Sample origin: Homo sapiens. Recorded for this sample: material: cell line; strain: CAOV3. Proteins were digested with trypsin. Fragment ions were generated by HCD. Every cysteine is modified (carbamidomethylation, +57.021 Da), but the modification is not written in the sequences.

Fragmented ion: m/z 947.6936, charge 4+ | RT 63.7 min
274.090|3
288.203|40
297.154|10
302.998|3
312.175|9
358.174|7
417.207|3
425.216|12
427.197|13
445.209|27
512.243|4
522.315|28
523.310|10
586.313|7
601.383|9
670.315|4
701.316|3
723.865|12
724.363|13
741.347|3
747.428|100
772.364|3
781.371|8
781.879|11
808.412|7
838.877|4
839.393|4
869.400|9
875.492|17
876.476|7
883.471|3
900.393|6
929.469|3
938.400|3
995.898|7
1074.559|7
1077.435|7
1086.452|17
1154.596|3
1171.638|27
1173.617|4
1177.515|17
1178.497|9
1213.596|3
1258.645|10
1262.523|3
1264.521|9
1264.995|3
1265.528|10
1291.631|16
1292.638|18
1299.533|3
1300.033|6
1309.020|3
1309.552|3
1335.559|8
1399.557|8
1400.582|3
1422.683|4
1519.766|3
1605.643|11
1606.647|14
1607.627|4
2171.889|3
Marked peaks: y2 at 312.175 | y4 at 522.315 | y6 at 747.428 | y7 at 875.492 | y9 at 1074.559 | y10 at 1171.638 | y10(2+) at 586.313 | y11 at 1258.645 | y14(2+) at 808.412 | b8 at 900.393 | b12 at 1262.523 | b13 at 1399.557 | b19 at 2171.889 | b19(2+) at 1086.452 | y10-NH3 at 1154.596 | b18-H2O(2+) at 995.898 | b19-H2O(2+) at 1077.435 | b23-H2O(2+) at 1299.533 | b23-NH3(2+) at 1300.033 | internal-PQA at 297.154 | internal-YPP at 358.174 | internal-PPYSPQ at 670.315
Sequence: SSEPVREDSSGMHHENQTYPPYSPQAQPQPIHR isolated at M+1
ID confidence: good, 90%
Molecular formula: C161H240N50O55S; Explained intensity: 46%; Protein match: Tight junction protein 1 (TJP1, Q07157); Species: Homo sapiens; Neutral mass: 3786.745 Da (M+1 peak); Stretches of unproven order: S1-D8, S9-M12, H14-Y19, P20-Y22, Q25-A26, P28-Q29, P30-I31, H32-R33